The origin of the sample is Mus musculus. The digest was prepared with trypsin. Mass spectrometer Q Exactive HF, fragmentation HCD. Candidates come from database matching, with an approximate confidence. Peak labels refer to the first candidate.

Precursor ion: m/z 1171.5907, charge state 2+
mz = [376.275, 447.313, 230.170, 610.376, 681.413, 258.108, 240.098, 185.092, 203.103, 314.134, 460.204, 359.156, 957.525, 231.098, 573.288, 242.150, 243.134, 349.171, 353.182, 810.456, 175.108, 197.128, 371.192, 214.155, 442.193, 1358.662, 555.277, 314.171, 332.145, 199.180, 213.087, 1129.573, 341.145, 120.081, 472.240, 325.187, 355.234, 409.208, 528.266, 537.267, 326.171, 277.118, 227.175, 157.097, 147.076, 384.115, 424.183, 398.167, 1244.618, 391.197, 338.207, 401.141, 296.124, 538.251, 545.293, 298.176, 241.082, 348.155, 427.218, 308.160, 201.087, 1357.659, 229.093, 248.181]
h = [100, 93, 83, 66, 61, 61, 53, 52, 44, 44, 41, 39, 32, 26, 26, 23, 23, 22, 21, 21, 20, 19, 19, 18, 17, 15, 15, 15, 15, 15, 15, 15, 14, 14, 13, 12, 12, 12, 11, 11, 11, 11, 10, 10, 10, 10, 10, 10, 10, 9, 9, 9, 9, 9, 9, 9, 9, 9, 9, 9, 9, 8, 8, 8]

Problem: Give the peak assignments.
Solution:
ion	m/z
Imm-F	120.081
a2	175.108
b2-H2O	185.092
int(LI-CO)	199.180
int(EA)	201.087
b2	203.103
int(TE-H2O)	213.087
int(QL-CO)	214.155
int(LI)	227.175
int(NN)	229.093
intact tag	230.170
int(TE)	231.098
int(EQ-H2O)	240.098
int(QL)	242.150
int(IE)	243.134
int(EQ)	258.108
int(FE)	277.118
b3-H2O	314.134
int(IEA)	314.171
b3	332.145
int(TEQ-H2O)	341.145
int(FEA)	348.155
int(EQL-H2O)	353.182
int(QLI)	355.234
int(TEQ)	359.156
int(EQL)	371.192
y1	376.275
int(NNGD)	401.141
b4-H2O	442.193
y2	447.313
b4	460.204
int(TEQL)	472.240
a5	545.293
b5-H2O	555.277
b5	573.288
y3	610.376
y4	681.413
y5	810.456
y6	957.525
y8	1129.573
y10	1357.659

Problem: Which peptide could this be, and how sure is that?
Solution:
  TTEQLIEAVNNGDFEAYAK(tmt): confident, 99%

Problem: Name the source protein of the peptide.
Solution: Calcium/calmodulin-dependent protein kinase type II subunit beta (Camk2b, P28652), residues 417 to 435.

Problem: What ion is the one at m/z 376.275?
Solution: At m/z 376.275: y1, corresponding to the last residue (K), charge 1+.

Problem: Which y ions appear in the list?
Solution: y1, y2, y3, y4, y5, y6, y8 and y10.

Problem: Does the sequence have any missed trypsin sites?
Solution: It has none.